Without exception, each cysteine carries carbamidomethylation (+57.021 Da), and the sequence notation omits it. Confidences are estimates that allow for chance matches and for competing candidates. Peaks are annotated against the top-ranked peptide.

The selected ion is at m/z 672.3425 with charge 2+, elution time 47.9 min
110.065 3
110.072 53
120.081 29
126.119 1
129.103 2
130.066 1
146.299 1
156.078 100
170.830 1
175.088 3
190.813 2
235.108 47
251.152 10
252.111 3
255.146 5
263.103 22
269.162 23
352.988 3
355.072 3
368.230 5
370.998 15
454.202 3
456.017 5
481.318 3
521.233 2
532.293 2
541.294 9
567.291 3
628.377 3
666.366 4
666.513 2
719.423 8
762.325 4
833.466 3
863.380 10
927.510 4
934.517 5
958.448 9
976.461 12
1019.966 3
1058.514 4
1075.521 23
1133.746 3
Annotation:
H immonium	110.072
F immonium	120.081
y1	156.078
a2	235.108
y2-H2O	251.152
internal-NH	252.111
b2	263.103
y2	269.162
y3	368.230
y4	481.318
y9-H2O^2	532.293
y9^2	541.294
y6	719.423
b6	762.325
y7	833.466
b7	863.380
y8	934.517
b8-H2O	958.448
b8	976.461
b9-NH3	1058.514
b9	1075.521
Suggested sequence: DFFTNHTLVLH
Conf.: near certain, 99%
Modifications: none; Precursor error: +2.6 ppm; Share of listed intensity explained: 84%; Source protein: Protein-arginine deiminase type-4 (PADI4, Q9UM07); Location: 192-202

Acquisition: The sample material stems from Homo sapiens. Fragmented by HCD.